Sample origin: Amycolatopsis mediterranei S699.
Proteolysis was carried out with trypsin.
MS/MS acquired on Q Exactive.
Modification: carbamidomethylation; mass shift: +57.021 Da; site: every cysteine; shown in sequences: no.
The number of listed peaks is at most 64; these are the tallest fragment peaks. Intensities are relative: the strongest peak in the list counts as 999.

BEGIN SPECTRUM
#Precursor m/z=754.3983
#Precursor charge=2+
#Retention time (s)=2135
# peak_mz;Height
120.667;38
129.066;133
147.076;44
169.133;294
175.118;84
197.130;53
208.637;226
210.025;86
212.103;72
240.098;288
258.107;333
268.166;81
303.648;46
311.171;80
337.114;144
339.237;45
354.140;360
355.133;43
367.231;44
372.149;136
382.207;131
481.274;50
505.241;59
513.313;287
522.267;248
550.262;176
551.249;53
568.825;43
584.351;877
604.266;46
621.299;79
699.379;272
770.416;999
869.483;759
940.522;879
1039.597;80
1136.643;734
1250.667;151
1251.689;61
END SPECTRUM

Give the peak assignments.
770.416 y8 | 940.522 y10 | 584.351 y6 | 869.483 y9 | 1136.643 y12 | 354.140 b3-H2O | 258.107 b2 | 169.133 int. PV-CO | 240.098 b2-H2O | 513.313 y5 | 699.379 y7 | 550.262 b5-H2O | 372.149 b3 | 382.207 int. NPVA | 175.118 y1 | 268.166 int. PVA | 1039.597 y11 | 311.171 int. NPV | 621.299 b6-H2O | 212.103 int. NP | 197.130 int. PV | 551.249 b5-NH3 | 367.231 int. PVAV | 568.825 y12²⁺

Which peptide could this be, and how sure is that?
EQNPVAVADAPAAVR [0.99]

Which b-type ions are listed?
b2 and b3.